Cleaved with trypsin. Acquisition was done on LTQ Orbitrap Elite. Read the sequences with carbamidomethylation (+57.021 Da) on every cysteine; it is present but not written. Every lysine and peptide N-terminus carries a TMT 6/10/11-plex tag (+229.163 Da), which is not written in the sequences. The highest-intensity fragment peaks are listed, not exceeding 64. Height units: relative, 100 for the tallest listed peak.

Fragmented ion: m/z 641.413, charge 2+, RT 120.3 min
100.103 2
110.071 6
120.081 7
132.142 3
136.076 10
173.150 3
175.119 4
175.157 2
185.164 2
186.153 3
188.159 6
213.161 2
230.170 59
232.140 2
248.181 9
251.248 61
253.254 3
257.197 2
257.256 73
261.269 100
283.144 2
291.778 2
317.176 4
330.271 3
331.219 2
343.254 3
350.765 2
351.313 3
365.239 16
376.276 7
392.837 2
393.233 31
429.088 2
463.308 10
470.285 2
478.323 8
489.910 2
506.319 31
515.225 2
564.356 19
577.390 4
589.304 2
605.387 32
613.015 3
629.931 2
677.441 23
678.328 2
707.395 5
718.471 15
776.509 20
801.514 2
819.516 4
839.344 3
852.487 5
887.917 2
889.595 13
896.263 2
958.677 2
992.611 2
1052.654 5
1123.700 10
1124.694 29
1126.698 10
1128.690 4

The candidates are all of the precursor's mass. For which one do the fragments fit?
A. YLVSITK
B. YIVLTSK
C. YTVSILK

Select B (YIVLTSK). Matched b and y ions by option: 7 for A, 11 for B and 3 for C.

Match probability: 0.99
Peak identities: immonium Y at 136.076, cleaved tag at 230.170, a1 at 365.239, y1 at 376.276, b1 at 393.233, y2 at 463.308, a2 at 478.323, b2 at 506.319, y3 at 564.356, a3 at 577.390, b3 at 605.387, y4 at 677.441, b4 at 718.471, y5 at 776.509, b5-H2O at 801.514, b5 at 819.516, y6 at 889.595